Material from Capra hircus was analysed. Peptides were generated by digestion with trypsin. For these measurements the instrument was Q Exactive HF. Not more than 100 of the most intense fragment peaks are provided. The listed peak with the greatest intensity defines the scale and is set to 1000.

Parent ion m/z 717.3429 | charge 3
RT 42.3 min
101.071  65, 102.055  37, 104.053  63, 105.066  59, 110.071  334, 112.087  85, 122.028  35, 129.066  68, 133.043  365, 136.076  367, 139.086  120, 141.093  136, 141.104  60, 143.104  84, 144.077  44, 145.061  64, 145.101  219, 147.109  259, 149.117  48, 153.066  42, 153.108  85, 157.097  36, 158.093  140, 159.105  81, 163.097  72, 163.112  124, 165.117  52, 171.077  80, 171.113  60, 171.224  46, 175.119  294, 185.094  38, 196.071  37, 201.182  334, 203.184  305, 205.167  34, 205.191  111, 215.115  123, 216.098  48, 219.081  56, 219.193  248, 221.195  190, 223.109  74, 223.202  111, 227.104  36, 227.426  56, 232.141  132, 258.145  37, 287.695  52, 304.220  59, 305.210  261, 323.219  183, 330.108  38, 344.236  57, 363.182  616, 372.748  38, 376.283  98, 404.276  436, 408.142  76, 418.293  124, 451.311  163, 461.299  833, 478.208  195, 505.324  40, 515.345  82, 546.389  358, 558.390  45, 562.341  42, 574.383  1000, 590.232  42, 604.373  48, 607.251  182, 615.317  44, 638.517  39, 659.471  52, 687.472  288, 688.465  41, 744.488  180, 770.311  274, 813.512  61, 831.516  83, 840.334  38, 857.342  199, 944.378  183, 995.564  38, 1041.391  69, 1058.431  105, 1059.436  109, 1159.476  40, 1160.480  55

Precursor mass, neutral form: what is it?
Take the m/z, subtract 1.00728, multiply what remains by 3, and you get 2149.007 Da.

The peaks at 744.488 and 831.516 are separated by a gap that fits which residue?
A difference of 87.028 is observed; it matches serine (S), residue mass 87.032.

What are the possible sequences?
#1 (+304.21)-VGLIGSC(+57.02)TNSSYEDMGR (99%)

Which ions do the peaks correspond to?
102.055	immonium E
104.053	immonium M
112.087	immonium R-NH3
133.043	immonium C(cam)
136.076	immonium Y
145.061	internal-GS
158.093	y1-NH3
171.113	internal-GL
175.119	y1
215.115	y2-NH3
216.098	internal-TN
232.141	y2
258.145	internal-IGS
305.210	cleaved tag
363.182	y3
376.283	a1
404.276	b1
408.142	internal-YED
461.299	b2
478.208	y4
546.389	a3
574.383	b3
590.232	y5-NH3
607.251	y5
687.472	b4
744.488	b5
770.311	y6
813.512	b6-H2O
831.516	b6
840.334	y7-NH3
857.342	y7
944.378	y8
1041.391	y9-NH3
1058.431	y9
1059.436	y9 isotope
1159.476	y10
1160.480	y10 isotope

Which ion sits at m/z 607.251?
m/z 607.251 = y5; the last 5 residues (EDMGR), charge 1+.

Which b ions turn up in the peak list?
b1, b2, b3, b4, b5 and b6.